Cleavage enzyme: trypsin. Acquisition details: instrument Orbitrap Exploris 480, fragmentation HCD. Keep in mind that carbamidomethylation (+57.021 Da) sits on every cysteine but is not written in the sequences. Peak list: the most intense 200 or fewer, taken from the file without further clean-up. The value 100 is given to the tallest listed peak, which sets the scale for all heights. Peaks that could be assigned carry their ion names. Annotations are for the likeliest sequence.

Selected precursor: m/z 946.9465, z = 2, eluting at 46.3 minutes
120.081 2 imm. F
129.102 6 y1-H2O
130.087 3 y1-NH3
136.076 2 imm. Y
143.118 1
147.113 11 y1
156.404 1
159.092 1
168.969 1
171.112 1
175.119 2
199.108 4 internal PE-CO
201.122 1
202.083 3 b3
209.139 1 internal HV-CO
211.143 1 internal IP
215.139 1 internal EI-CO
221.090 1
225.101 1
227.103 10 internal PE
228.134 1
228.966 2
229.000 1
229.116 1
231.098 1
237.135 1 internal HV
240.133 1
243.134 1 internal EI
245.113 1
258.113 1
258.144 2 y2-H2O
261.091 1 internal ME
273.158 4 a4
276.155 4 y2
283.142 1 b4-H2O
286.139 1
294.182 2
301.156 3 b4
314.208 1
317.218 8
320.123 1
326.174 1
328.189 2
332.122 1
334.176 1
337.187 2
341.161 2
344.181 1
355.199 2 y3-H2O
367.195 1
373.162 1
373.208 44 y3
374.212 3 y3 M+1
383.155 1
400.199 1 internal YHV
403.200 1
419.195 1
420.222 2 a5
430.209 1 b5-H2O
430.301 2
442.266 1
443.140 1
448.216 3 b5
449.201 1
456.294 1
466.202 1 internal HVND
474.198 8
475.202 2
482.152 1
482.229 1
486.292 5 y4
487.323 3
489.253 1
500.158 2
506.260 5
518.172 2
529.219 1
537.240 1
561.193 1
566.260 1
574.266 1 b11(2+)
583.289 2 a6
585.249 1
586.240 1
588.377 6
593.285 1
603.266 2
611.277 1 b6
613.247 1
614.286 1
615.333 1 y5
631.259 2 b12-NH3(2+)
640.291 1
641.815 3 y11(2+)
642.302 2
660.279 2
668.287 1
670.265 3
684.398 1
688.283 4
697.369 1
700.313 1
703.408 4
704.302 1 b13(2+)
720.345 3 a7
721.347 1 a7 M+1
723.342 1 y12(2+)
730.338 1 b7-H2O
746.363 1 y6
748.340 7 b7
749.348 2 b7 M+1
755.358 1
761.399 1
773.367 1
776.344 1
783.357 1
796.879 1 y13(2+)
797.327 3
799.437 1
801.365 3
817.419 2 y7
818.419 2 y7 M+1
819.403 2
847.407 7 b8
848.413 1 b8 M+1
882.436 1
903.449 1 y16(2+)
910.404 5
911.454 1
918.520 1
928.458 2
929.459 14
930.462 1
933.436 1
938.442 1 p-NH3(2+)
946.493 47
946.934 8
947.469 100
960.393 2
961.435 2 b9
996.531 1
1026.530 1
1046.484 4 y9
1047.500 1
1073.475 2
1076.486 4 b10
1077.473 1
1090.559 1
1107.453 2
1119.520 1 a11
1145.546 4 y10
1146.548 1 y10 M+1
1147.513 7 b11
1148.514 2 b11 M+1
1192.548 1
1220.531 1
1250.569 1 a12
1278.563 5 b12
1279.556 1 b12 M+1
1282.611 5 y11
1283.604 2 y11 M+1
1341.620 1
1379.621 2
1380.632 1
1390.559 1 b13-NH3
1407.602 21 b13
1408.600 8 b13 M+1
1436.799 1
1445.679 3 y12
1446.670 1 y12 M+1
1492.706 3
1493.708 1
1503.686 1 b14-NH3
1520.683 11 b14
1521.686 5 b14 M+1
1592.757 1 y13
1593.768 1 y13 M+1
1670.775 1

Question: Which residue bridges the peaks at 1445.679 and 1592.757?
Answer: Gap: 147.078 | Match: phenylalanine (F) | Residue mass: 147.068

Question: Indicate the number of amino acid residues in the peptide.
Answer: Residue count: 17.

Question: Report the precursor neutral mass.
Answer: The expression (m/z − 1.00728) × 2 evaluates to 1891.878 Da.

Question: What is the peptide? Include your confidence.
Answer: SGGVFYHVNDAMEIPEK
Confidence in the match: 0.99
Other contenders: none found

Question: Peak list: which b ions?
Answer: b3, b4, b5, b6, b7, b8, b9, b10, b11, b12, b13 and b14.

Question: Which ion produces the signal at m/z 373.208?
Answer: The peak at m/z 373.208 is y3: the last 3 residues (PEK), charge 1+.

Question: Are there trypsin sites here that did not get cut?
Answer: Missed sites: 0.

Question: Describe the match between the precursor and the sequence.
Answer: From the calculated m/z, 946.9460, an error of +0.5 ppm follows.